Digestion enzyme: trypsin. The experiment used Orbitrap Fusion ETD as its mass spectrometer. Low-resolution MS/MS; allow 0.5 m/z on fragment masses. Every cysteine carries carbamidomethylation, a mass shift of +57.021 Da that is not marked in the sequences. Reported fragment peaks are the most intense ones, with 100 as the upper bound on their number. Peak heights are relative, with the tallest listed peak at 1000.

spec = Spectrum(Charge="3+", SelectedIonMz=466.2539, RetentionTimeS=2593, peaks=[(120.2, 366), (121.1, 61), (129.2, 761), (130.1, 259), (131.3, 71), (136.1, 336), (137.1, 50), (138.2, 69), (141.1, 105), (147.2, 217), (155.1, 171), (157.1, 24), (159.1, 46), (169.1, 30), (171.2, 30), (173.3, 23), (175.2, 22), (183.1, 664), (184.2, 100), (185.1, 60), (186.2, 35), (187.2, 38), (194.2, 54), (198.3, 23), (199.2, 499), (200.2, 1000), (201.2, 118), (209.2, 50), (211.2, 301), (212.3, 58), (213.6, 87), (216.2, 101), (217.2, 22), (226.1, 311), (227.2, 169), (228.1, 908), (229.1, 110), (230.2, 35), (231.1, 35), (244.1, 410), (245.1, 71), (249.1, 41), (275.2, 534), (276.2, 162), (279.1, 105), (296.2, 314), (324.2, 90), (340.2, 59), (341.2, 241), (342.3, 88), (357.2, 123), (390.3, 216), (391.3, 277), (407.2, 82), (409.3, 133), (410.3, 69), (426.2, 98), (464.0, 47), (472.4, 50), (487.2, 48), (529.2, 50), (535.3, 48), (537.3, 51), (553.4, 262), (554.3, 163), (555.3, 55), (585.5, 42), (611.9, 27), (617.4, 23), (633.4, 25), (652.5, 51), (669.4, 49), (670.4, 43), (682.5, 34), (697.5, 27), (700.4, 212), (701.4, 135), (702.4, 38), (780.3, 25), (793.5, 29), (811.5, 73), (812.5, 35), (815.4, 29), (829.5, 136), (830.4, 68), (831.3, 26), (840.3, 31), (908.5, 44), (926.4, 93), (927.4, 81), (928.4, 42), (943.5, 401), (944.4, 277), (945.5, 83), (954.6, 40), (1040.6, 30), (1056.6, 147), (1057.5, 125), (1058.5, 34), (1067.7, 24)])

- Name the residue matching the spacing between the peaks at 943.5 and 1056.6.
  Subtraction gives 113.1, which matches the residue mass of leucine or isoleucine (L/I) (113.1).

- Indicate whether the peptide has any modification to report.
  No modifications to list.

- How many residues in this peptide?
  The peptide is 11 residues long.

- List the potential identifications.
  {"LNLINEFYDKK": "99%"}

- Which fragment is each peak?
  120.2: imm. F; 129.2: y1-H2O+; 136.1: imm. Y; 147.2: y1+; 200.2: a2+; 211.2: b2-NH3+; 228.1: b2+; 275.2: y2+; 324.2: b3-NH3+; 341.2: b3+; 390.3: y3+; 472.4: y7++; 535.3: y4-H2O+; 553.4: y4+; 585.5: y9++; 697.5: b6+; 700.4: y5+; 829.5: y6+; 830.4: y6+ isotope; 926.4: y7-NH3+; 943.5: y7+; 944.4: y7+ isotope; 1056.6: y8+; 1057.5: y8+ isotope

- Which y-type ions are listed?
  y1, y2, y3, y4, y5, y6, y7, y8 and y9.